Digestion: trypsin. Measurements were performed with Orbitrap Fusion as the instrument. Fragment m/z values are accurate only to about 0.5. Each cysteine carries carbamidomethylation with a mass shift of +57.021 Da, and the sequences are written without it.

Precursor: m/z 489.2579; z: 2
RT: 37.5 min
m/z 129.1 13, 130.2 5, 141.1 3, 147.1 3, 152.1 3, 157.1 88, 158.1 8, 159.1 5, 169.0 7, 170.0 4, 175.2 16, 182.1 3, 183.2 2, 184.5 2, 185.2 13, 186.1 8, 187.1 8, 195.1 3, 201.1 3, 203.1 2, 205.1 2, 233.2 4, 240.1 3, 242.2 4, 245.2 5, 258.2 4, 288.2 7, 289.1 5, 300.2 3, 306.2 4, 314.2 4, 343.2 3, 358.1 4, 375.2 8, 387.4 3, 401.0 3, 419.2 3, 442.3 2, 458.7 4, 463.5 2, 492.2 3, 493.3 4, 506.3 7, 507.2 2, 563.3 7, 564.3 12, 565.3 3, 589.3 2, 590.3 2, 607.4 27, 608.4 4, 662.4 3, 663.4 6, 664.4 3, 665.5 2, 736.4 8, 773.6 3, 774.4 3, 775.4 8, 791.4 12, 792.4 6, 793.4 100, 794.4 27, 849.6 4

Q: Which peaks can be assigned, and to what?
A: 793.4 = y(7) | 157.1 = a(2) | 607.4 = y(5) | 794.4 = y(7) M+1 | 175.2 = y(1) | 185.2 = b(2) | 775.4 = y(7)-18 or a(8) | 736.4 = y(6) | 375.2 = y(3) | 506.3 = y(4) | 608.4 = y(5) M+1 | 242.2 = b(3) | 507.2 = y(4) M+1

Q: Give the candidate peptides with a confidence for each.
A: AIGETMLSR, probability 0.99